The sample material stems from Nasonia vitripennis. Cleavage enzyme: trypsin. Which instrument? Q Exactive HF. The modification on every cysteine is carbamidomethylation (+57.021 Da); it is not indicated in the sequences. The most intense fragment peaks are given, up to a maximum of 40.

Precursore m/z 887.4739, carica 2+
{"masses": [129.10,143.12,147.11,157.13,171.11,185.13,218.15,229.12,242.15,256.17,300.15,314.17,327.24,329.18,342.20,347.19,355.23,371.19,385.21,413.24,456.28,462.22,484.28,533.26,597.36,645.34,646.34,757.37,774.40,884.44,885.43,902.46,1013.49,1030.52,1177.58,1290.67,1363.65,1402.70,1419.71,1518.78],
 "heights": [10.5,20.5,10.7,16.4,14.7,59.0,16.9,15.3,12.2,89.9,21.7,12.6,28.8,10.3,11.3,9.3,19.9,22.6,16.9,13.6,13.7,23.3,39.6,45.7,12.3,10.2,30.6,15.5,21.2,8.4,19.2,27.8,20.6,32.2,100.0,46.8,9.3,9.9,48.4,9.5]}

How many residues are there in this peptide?
Residue count: 16.

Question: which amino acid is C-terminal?
It is lysine (K).

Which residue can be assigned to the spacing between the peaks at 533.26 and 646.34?
The residue matching the gap of 113.08 is leucine or isoleucine (L/I), residue mass 113.08.

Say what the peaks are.
147.11 is y1; 218.15 is y2; 347.19 is y3; 462.22 is y4; 533.26 is y5; 646.34 is y6; 774.40 is y7; 902.46 is y8; 1030.52 is y9; 1177.58 is y10; 1290.67 is y11; 1419.71 is y12; 1518.78 is y13; 185.13 is b2; 256.17 is b3; 355.23 is b4; 484.28 is b5; 597.36 is b6; 129.10 is y1-H2O; 329.18 is y3-H2O; 757.37 is y7-NH3; 884.44 is y8-H2O; 885.43 is y8-NH3; 1013.49 is y9-NH3; 157.13 is a2; 327.24 is a4; 456.28 is a5; 143.12 is int(AV-CO); 171.11 is int(AV); 229.12 is int(VE); 242.15 is int(QI); 300.15 is int(AVE); 342.20 is int(VEI); 371.19 is int(AAVE); 413.24 is int(AVEI)

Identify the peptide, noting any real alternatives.
1. LAAVEIFQQQIADEAK (prob. 99%)

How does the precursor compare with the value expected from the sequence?
Taking 887.4727 as the calculated m/z, the error equals +1.3 ppm.

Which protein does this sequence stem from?
FCH and double SH3 domains protein 2 (A0A7M7J2Z3), residues 105 to 120; the same sequence is also encoded elsewhere (other genes: 3).

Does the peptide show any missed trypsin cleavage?
None present.